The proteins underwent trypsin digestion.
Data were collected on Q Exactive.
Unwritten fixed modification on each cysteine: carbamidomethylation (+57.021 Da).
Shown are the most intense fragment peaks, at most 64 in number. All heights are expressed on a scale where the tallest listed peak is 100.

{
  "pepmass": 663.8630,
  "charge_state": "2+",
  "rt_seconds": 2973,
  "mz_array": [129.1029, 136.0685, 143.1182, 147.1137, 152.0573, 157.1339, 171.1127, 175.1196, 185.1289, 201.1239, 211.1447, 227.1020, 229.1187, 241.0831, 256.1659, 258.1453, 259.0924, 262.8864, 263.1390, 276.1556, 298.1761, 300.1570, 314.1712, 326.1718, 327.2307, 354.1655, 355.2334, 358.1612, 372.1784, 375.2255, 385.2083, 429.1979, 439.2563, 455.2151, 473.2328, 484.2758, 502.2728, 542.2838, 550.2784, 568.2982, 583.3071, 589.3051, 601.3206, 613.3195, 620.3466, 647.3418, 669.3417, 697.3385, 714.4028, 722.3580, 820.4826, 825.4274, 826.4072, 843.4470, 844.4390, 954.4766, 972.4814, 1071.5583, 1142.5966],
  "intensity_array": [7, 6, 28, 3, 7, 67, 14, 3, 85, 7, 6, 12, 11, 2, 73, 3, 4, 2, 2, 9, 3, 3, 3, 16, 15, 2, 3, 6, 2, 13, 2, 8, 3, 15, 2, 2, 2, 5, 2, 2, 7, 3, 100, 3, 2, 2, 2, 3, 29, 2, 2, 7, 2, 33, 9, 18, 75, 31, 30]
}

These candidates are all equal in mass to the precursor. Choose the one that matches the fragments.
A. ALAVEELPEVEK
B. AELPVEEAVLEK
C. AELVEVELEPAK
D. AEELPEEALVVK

Option: A; peptide: ALAVEELPEVEK.

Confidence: very high, 99%
Fragment assignments:
147.1137  y1+
276.1556  y2+
375.2255  y3+
601.3206  y5+
714.4028  y6+
843.4470  y7+
972.4814  y8+
1071.5583  y9+
1142.5966  y10+
185.1289  b2+
256.1659  b3+
355.2334  b4+
484.2758  b5+
613.3195  b6+
129.1029  y1-H2O+
258.1453  y2-H2O+
583.3071  y5-H2O+
954.4766  y8-H2O+
157.1339  a2+
143.1182  int AV-CO
171.1127  int AV
201.1239  int VE-CO
211.1447  int LP
227.1020  int PE
229.1187  int VE
241.0831  int EE-H2O
259.0924  int EE
300.1570  int AVE
326.1718  int PEV
354.1655  int EEL-H2O
358.1612  int VEE
372.1784  int EEL
429.1979  int AVEE
439.2563  int LPEV
455.2151  int PEVE